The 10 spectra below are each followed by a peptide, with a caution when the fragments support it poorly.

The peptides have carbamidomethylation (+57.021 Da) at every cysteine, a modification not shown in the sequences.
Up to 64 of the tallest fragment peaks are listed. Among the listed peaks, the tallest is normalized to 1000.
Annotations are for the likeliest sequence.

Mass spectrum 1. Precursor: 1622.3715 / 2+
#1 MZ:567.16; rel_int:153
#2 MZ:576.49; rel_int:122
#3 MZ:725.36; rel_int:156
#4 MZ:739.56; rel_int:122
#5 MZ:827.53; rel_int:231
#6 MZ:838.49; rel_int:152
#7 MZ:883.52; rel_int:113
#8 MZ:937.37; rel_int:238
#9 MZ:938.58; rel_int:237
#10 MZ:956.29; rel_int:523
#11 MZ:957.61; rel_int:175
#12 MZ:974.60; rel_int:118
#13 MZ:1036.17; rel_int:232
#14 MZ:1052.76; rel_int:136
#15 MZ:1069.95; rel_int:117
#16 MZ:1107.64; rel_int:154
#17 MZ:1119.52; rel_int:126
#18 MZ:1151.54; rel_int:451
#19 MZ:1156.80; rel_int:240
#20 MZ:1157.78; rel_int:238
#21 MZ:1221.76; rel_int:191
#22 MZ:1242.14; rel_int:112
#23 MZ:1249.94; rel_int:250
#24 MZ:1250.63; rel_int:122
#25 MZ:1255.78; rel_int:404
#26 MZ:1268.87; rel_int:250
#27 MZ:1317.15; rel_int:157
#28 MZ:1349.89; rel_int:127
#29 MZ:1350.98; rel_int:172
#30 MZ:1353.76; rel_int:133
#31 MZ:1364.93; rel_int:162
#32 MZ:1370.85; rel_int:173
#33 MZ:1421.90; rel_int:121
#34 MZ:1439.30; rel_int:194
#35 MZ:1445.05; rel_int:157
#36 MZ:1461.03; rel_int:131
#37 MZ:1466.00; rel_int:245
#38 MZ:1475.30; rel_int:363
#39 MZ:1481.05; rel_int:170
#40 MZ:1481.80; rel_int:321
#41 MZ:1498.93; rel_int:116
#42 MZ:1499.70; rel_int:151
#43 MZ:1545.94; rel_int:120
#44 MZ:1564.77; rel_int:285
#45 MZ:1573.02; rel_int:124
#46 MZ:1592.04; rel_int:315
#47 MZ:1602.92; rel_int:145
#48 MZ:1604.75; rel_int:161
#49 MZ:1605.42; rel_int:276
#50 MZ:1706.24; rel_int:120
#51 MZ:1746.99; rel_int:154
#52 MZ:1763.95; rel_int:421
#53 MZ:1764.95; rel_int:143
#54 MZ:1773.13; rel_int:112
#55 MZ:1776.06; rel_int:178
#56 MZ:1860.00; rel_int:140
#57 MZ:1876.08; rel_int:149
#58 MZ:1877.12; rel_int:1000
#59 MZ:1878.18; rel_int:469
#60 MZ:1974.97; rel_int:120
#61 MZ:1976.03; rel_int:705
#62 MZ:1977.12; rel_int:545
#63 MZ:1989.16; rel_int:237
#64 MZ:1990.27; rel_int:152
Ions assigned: y16+ at 1877.12, y17+ at 1976.03, y17+ M+1 at 1977.12, y8+ at 956.29, y16+ M+1 at 1878.18, b12-H2O+ at 1151.54, y15+ at 1763.95, y11+ at 1255.78, y13-NH3+ at 1481.80, b16-H2O+ at 1592.04, b13+ at 1268.87, y10+ at 1156.80, b19+ at 1989.16, y7+ at 827.53, y26++ at 1439.30, y12+ at 1370.85, b15+ at 1481.05, y23++ at 1317.15, b8+ at 725.36, y15-NH3+ at 1746.99, b19+ M+1 at 1990.27, y15+ M+1 at 1764.95, y16-NH3+ at 1860.00, y12-NH3+ at 1353.76, b14-H2O+ at 1349.89, y29++ at 1573.02, y13+ at 1498.93
Possible identities:
- VPVATGSLTELTVVLEK[Label:13C(6)15N(2)]QDVTVEQVNEAMK[Label:13C(6)15N(2)] | 0.90
Modified residues: a heavy SILAC label on K17 and a heavy SILAC label on K30 | Formula: C128[13C]12H239N31[15N]4O49S | Monoisotopic mass: 3242.7291 Da | Mass error: -0.2 ppm | Residues the ladder does not order: P2-A4, T5-S7, T9-V13, E16-K17, T21-V22, Q24-K30

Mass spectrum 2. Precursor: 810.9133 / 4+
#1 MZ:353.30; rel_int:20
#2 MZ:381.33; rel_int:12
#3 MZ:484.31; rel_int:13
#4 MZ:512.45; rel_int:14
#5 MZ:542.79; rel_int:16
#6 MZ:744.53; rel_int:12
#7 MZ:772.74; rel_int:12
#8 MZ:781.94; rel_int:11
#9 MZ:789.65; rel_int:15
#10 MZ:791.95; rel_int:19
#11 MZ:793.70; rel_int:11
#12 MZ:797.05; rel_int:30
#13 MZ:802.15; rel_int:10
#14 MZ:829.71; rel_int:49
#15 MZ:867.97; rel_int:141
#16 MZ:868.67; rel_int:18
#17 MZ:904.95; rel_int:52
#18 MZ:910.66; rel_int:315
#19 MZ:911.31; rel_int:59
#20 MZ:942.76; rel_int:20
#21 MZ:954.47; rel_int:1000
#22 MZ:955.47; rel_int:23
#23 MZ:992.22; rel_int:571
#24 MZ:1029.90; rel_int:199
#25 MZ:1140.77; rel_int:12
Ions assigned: y22+++ at 954.47, y23+++ at 992.22, y21+++ at 910.66, y24+++ at 1029.90, y20+++ at 867.97, y14++ at 911.31, y19+++ at 829.71, a4+ at 353.30
Possible identities:
- GPLLMQDIYFLEQMSQFDR[Label:13C(6)15N(4)]EVIPER[Label:13C(6)15N(4)]R[Label:13C(6)15N(4)] | 0.90
Modified residues: a heavy SILAC label on R19, a heavy SILAC label on R25 and a heavy SILAC label on R26 | Formula: C125[13C]18H224N26[15N]12O42S2 | Monoisotopic mass: 3239.6250 Da | Mass error: -0.3 ppm | Residues the ladder does not order: G1-P2, I8-E12, Q13-R26

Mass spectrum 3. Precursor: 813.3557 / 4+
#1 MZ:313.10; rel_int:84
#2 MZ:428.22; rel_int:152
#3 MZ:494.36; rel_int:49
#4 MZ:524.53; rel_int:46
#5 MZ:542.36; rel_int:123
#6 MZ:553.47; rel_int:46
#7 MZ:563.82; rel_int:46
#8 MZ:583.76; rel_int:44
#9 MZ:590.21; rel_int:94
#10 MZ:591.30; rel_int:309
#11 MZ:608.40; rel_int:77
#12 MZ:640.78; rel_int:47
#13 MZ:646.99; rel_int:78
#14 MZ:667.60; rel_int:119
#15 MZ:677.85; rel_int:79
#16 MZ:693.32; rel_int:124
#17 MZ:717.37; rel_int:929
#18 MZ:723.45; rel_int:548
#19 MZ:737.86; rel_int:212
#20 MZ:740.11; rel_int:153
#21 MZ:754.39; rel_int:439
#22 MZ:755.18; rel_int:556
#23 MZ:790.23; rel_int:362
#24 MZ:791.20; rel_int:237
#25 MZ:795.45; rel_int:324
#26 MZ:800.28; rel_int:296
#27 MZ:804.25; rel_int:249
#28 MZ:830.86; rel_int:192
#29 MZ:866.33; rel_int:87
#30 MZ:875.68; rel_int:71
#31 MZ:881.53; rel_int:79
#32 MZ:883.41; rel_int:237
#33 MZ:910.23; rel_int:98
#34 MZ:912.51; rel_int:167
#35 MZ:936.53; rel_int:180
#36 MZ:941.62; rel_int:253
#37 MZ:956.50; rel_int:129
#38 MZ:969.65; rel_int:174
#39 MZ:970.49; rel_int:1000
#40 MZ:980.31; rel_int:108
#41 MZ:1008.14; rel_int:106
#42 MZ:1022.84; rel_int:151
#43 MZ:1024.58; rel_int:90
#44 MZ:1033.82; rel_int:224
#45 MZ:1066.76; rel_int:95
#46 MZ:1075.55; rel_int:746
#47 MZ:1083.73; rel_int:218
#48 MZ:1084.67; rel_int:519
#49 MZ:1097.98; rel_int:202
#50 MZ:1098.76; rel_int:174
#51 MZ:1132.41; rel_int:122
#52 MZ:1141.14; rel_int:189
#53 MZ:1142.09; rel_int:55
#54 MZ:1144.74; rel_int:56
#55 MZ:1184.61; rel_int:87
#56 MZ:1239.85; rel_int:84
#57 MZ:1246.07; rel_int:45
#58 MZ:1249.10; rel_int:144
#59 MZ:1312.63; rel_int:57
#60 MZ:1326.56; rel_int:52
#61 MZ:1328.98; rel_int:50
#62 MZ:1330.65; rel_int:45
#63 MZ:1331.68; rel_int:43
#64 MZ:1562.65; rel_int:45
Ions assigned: y7+ at 970.49, b18-H2O++ at 1075.55, b18+++ at 723.45, b18++ at 1084.67, y5+ at 754.39, b20+++ at 790.23, y4+ at 591.30, y6+ at 883.41, b17++ at 1033.82, b12++ at 737.86, b14++ at 830.86, b19++ at 1141.14, b15++ at 912.51, y3+ at 428.22, b25+++ at 1022.84, b21++ at 1249.10, y8++ at 542.36, b24+++ at 980.31, y6-NH3+ at 866.33, y9+ at 1184.61, y2+ at 313.10, b16+++ at 646.99, b10++ at 608.40, y10+ at 1312.63, b9+ at 1144.74, b11-NH3+ at 1326.56, b22++ at 1330.65
Possible identities:
- YHADK[Label:13C(6)15N(2)]ETQYAQMADYDQTISEYYDQR[Label:13C(6)15N(4)] | 0.99
Modified residues: a heavy SILAC label on K5 and a heavy SILAC label on R26 | Formula: C128[13C]12H198N30[15N]6O51S | Monoisotopic mass: 3249.3952 Da | Mass error: -0.5 ppm | From protein: NADPH-dependent oxidoreductase (nfrA, Q99WJ6) | Residues the ladder does not order: Y1-Y9, Q11-M12, A13-D14

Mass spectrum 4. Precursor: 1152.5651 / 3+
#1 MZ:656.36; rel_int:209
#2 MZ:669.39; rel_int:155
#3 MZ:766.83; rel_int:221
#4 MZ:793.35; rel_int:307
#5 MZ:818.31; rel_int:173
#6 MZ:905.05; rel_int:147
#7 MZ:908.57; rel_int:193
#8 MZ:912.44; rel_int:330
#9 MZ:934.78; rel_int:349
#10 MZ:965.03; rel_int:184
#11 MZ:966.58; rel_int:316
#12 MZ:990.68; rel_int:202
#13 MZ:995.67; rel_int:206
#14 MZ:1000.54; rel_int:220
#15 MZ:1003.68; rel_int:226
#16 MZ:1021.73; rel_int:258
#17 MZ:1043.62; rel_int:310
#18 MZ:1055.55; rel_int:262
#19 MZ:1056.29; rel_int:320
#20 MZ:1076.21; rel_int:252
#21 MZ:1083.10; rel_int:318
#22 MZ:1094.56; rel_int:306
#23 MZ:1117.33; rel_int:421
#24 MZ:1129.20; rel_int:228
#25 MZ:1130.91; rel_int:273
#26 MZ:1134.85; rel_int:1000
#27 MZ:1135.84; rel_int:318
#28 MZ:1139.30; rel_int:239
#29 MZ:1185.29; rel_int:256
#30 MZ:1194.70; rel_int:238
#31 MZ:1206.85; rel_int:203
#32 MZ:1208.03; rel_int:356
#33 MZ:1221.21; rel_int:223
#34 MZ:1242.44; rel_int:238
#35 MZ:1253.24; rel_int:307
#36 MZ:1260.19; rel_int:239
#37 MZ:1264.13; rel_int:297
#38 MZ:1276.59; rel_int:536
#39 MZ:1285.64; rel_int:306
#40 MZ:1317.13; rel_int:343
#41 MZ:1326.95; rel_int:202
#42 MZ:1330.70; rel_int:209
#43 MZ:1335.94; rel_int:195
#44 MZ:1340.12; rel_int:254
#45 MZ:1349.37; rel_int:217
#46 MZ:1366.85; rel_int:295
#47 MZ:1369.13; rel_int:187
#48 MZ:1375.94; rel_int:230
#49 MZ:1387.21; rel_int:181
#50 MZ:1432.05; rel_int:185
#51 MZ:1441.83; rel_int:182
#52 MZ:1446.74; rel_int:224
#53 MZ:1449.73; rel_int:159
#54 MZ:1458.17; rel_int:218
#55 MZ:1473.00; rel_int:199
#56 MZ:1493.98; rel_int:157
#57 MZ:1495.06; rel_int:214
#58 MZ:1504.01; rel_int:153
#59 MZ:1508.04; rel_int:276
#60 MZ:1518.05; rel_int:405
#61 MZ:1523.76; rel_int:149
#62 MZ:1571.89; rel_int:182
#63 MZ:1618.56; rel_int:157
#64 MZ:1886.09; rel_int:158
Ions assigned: no ion series assigned
Possible identities: no confident match

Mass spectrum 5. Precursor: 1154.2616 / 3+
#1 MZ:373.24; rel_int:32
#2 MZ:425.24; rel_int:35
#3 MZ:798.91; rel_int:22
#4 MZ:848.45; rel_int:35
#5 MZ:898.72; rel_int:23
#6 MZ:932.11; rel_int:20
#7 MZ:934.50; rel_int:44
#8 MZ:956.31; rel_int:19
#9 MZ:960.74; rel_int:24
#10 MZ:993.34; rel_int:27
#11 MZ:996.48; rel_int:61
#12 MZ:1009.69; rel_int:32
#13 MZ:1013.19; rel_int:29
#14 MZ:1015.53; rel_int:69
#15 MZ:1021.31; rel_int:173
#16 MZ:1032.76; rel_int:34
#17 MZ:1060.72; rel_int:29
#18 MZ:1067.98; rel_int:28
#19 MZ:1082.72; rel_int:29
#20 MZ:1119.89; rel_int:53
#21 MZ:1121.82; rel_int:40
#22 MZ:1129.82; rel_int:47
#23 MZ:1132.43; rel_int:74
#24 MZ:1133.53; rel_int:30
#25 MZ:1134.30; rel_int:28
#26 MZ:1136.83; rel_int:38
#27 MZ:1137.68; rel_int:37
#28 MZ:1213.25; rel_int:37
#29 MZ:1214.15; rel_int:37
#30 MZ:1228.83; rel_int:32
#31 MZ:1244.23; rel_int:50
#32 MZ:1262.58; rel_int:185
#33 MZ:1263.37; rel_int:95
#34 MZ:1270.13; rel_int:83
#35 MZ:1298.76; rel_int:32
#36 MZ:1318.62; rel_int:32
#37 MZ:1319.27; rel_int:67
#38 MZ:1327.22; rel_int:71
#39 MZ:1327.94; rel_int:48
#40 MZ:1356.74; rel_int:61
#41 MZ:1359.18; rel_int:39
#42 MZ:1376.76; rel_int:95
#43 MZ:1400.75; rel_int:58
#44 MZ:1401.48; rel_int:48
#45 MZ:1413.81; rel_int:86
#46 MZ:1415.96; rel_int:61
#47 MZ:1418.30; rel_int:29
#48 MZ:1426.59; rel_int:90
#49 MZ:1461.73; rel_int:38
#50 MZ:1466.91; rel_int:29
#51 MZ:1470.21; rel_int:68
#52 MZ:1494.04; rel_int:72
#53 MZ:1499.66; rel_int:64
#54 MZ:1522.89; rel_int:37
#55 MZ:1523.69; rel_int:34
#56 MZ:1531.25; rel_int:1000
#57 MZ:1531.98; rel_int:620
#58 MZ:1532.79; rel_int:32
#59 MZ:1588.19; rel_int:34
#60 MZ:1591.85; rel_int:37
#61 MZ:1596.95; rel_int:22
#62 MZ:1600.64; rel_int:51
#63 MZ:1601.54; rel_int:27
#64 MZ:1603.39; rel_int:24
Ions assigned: y28++ at 1531.25, y23++ at 1262.58, y28+++ at 1021.31, b26++ at 1356.74, y7+ at 848.45, y24++ at 1318.62
Possible identities:
- ETGIPIVDIPGGHLGYIQK[Label:13C(6)15N(2)]PEGFADVLLNM[Oxidation]WG | 0.80
- ETGIPIVDIPGGHLGYIQK[Label:13C(6)15N(2)]PEGFADVLLNMW[Oxidation]G | 0.05
Localization is not certain.
From protein: Uncharacterized hydrolase SAV2581 (SAV2581, Q99R57)

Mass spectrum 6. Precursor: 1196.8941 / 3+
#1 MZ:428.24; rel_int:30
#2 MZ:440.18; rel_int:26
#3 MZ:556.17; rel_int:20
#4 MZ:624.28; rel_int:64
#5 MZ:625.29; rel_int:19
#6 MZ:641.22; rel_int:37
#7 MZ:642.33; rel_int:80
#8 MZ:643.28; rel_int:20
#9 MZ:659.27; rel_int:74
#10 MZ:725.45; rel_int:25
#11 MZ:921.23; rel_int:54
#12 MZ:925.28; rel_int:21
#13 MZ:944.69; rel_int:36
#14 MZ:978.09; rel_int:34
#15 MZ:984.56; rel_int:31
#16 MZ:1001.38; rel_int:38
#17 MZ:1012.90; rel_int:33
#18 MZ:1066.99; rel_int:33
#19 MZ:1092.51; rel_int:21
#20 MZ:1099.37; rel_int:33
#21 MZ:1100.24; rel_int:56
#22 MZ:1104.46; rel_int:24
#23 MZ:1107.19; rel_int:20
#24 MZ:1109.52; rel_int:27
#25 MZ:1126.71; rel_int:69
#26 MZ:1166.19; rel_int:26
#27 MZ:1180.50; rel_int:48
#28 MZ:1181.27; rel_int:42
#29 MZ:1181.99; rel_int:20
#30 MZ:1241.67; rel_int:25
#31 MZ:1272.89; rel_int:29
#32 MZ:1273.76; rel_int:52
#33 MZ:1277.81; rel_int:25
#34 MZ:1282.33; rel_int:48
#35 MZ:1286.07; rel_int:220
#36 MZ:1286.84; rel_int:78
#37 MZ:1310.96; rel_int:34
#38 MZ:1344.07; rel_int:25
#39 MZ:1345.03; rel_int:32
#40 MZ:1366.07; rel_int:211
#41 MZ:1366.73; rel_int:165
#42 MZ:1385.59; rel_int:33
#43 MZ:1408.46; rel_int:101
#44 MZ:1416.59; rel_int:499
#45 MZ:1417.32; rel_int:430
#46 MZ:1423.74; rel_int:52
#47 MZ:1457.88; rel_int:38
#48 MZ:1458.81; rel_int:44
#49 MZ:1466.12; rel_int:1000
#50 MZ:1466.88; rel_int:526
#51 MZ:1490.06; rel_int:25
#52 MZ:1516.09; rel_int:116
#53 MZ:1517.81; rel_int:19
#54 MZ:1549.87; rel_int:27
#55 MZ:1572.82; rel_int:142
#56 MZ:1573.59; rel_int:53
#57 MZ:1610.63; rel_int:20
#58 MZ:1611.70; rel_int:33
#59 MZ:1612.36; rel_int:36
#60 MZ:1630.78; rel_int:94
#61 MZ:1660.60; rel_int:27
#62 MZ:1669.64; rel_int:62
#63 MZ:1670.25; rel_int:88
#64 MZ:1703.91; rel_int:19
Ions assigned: y25++ at 1466.12, y24++ at 1416.59, y22++ at 1286.07, y23++ at 1366.07, b7-NH3+ at 642.33, b7+ at 659.27, y10+ at 1126.71, y11+ at 1273.76, y13+ at 1458.81, b7-H2O+ at 641.22, y17++ at 978.09, b5-H2O+ at 428.24, b7-NH3+ M+1 at 643.28
Possible identities:
- SDGADNVVTCPLYELDHDENAFNNLTSVFVPK[Label:13C(6)15N(2)] | 0.90
Modified residues: a heavy SILAC label on K32 | Formula: C150[13C]6H234N38[15N]2O55S | Monoisotopic mass: 3587.6606 Da | Mass error: -0.0 ppm | From protein: Nucleotide pyrophosphohydrolase (NWMN_0468, A0A0H3KEJ2) | Residues the ladder does not order: S1-V7, P11-L15, D16-E19, N20-A21, N23-K32

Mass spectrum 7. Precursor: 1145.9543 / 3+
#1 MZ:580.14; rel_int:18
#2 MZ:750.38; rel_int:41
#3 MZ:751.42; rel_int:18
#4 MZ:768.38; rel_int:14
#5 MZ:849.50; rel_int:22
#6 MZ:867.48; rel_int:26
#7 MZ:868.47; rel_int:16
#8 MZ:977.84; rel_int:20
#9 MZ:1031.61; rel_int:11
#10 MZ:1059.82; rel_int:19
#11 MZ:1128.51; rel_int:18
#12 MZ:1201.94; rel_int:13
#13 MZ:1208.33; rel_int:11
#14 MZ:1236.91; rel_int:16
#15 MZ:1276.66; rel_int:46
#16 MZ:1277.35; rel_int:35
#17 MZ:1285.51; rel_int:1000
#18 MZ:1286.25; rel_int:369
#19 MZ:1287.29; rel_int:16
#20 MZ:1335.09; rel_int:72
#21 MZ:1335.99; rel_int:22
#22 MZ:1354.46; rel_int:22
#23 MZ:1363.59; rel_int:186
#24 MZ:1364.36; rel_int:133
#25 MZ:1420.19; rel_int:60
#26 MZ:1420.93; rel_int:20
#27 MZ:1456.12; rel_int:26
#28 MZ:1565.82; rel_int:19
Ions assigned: y23++ at 1285.51, y25++ at 1363.59, y24++ at 1335.09, y26++ at 1420.19, b7-H2O+ at 750.38, b8+ at 867.48, y25-H2O++ at 1354.46, b8-H2O+ at 849.50, b7-H2O+ M+1 at 751.42, b8+ M+1 at 868.47, b7+ at 768.38
Possible identities:
- SYFEALGVPAGQVYPIAYEK[Label:13C(6)15N(2)]DAIELIADK[Label:13C(6)15N(2)]IK[Label:13C(6)15N(2)] | 0.60

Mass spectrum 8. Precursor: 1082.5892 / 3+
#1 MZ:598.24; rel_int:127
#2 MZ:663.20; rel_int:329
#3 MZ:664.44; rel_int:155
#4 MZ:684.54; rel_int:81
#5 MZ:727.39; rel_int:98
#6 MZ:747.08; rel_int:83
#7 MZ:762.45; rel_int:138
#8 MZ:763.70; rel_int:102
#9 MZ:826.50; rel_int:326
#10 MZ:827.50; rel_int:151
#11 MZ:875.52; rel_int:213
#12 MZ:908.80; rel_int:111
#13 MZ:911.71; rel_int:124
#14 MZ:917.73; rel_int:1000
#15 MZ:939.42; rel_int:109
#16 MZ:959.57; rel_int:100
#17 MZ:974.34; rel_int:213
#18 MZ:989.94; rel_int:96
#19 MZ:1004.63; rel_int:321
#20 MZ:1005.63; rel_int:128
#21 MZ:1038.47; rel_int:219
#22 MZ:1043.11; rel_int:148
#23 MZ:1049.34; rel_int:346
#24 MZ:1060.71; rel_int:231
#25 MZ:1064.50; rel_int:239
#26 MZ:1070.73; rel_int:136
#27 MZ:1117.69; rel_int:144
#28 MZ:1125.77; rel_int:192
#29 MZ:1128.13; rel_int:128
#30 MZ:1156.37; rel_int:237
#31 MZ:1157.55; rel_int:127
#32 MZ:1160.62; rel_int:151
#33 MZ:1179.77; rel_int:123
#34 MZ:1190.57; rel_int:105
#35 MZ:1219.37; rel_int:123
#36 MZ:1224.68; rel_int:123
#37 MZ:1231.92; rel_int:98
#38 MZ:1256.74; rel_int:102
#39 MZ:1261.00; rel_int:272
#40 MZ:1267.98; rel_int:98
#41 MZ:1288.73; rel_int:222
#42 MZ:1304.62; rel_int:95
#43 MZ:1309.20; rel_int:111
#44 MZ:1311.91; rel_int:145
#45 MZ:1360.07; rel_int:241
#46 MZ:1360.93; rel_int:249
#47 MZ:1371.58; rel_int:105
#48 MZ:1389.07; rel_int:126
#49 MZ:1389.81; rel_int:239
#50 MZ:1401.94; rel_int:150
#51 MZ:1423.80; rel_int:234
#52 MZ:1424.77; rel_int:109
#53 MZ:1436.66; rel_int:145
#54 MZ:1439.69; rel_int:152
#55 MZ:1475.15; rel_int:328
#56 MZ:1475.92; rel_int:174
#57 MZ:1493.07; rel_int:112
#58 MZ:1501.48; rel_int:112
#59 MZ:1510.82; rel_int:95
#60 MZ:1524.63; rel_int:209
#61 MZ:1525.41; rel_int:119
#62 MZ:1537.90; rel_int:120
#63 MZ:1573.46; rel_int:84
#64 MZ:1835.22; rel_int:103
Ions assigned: b16++ at 917.73, b17++ at 974.34, b10+ at 1160.62, b11-H2O+ at 1256.74, b8+ at 959.57
Possible identities:
- LKVVNEYLNSNQSTQDLAINTIFVVRHK isolated at M+2 | 0.65

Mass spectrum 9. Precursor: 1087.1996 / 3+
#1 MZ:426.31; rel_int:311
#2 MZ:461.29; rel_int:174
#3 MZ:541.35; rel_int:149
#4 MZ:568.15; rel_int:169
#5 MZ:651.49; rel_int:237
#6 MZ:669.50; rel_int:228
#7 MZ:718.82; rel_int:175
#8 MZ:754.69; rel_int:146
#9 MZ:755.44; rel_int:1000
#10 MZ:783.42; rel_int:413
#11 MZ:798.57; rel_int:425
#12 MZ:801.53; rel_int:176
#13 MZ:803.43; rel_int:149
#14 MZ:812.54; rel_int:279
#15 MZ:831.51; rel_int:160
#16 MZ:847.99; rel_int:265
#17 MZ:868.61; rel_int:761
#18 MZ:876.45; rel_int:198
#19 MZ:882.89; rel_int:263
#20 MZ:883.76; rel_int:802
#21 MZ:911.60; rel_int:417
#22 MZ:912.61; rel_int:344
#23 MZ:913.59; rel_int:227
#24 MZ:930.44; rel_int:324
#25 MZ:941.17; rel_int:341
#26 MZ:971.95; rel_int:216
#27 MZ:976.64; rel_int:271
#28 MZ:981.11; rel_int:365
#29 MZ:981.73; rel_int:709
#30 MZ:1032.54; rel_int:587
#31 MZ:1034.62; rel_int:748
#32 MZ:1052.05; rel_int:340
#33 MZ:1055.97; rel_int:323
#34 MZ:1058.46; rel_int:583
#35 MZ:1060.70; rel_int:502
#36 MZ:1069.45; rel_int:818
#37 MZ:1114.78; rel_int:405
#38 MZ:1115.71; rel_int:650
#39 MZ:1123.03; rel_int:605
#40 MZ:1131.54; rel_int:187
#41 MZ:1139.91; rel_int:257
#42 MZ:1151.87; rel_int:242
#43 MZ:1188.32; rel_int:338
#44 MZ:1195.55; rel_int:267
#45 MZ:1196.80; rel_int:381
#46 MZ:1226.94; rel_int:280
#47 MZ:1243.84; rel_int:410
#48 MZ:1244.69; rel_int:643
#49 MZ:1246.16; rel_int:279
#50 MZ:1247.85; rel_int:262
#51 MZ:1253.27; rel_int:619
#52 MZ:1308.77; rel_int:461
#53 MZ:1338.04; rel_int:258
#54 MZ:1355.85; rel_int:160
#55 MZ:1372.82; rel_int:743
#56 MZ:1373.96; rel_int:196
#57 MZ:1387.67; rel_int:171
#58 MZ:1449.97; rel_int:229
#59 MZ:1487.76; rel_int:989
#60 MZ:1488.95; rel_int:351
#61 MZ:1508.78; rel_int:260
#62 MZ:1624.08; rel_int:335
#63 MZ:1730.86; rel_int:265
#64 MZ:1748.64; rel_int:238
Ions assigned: y6+ at 755.44, y7+ at 868.61, y8+ at 981.73, b23++ at 1253.27, b9+ at 1032.54, b11+ at 1308.77, y20++ at 1114.78, b22++ at 1196.80, b17++ at 941.17, y18++ at 976.64, b10+ at 1195.55, y11-H2O+ at 1247.85, y13+ at 1508.78, b25++ at 1338.04, b21++ at 1139.91, y10+ at 1151.87, b16++ at 876.45
Possible identities:
- NVNNNHEPIYISGNNAENNAVIIGLEDWK[Label:13C(6)15N(2)] | 0.90
Modified residues: a heavy SILAC label on K29 | Formula: C135[13C]6H215N39[15N]2O48 | Monoisotopic mass: 3258.5785 Da | Mass error: -0.5 ppm | From protein: Antitoxin (stbD, A0A0H3KAD9) | Residues the ladder does not order: N1-I9, S12-A16, A20-V21, G24-L25, E26-K29

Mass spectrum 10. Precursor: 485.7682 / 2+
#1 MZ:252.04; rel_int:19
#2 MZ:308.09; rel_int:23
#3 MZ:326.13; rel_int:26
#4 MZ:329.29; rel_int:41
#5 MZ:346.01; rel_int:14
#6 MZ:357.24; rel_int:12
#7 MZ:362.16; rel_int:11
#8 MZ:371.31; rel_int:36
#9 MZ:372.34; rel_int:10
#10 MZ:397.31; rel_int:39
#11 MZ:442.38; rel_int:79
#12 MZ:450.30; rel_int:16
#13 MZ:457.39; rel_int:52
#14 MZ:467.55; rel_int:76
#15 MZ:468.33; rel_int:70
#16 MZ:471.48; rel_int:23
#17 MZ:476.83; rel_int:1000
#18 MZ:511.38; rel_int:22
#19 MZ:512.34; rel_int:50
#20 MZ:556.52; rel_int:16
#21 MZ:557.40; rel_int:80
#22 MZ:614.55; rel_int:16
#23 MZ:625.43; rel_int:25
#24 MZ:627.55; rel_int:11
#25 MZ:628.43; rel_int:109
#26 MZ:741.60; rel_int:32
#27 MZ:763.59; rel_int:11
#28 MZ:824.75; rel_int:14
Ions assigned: prec-H2O++ at 476.83, y6+ at 628.43, y5+ at 557.40, y4+ at 442.38, b5-NH3+ at 512.34, y3+ at 329.29, b4-NH3+ at 397.31, y7++ at 371.31, y7+ at 741.60, b3-NH3+ at 326.13, b6-NH3+ at 625.43, b5-H2O+ at 511.38
Possible identities:
- QTIADLSSK[Label:13C(6)15N(2)] | 0.99
Modified residues: a heavy SILAC label on K9 | Formula: C34[13C]6H71N9[15N]2O16 | Monoisotopic mass: 969.5222 Da | Mass error: -0.4 ppm | From protein: Triosephosphate isomerase (tpiA, A6QF83) | Residues the ladder does not order: Q1-T2, S7-K9

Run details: Sample: Staphylococcus aureus subsp. aureus str. Newman. The peptides come from proteins digested with trypsin. Fragments were measured at unit resolution, so match them within 0.5 m/z.